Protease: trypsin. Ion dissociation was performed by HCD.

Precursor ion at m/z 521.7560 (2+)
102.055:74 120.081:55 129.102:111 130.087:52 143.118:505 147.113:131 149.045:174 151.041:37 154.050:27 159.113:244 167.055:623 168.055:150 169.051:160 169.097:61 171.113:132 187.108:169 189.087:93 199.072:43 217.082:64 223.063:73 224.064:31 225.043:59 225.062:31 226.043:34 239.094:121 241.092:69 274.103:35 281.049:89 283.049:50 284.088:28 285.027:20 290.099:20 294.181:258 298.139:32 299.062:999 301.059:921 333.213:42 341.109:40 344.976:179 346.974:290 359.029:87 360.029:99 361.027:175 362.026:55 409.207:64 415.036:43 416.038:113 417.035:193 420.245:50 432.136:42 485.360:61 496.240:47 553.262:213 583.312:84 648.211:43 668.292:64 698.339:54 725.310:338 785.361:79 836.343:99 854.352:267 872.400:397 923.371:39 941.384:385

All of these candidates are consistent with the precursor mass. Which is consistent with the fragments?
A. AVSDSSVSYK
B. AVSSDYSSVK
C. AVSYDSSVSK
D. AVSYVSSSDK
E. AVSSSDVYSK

AVSSDYSSVK, listed as B. Matches among the b and y ions: 5 for A, 8 for B, 6 for C, 4 for D and 5 for E.

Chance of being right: 0.99
Peak labels: 147.11 (y1) | 333.21 (y3) | 420.25 (y4) | 583.31 (y5) | 698.34 (y6) | 785.36 (y7) | 872.40 (y8) | 171.11 (b2) | 129.10 (y1-H2O) | 130.09 (y1-NH3) | 143.12 (a2)